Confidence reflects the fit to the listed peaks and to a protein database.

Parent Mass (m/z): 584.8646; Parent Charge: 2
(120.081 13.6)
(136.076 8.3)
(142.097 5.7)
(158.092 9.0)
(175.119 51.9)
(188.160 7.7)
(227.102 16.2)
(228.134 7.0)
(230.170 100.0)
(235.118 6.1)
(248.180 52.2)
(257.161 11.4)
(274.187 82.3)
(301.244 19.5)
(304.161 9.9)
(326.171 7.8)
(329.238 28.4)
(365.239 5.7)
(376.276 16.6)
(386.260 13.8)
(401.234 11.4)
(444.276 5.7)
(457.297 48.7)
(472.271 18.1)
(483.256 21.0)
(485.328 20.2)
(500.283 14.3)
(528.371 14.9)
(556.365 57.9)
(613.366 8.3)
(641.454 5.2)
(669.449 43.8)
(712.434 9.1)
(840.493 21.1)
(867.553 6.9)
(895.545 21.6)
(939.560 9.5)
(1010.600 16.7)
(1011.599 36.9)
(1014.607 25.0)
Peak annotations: 175.119 (y1+ +R), 274.187 (y2+ +V), 500.283 (y4+ +PE), 613.366 (y5+ +L), 712.434 (y6+ +V), 840.493 (y7+ +Q), 329.238 (b1+ +(tmt)-V), 457.297 (b2+ +Q), 556.365 (b3+ +V), 669.449 (b4+ +L), 895.545 (b6+ +PE), 158.092 (y1-NH3+), 257.161 (y2-NH3+), 483.256 (y4-NH3+), 301.244 (a1+), 528.371 (a3+), 641.454 (a4+), 867.553 (a6+), 227.102 (int(PE)), 228.134 (int(QV)), 326.171 (int(PEV)), 230.170 (whole tag)
Ranked matches:
#1 (tmt)-VQVLPEVR - 0.99
Mass error: -2.7 ppm; Matched intensity: 68%; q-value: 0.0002; Taxon: Homo sapiens; Precursor neutral mass: 1167.715 Da; Residues the ladder does not order: P5-E6

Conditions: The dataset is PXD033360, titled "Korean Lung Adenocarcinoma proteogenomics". Sample species: Homo sapiens. Digestion enzyme: trypsin. The fragmentation method was HCD, and the measurements were made on Q Exactive.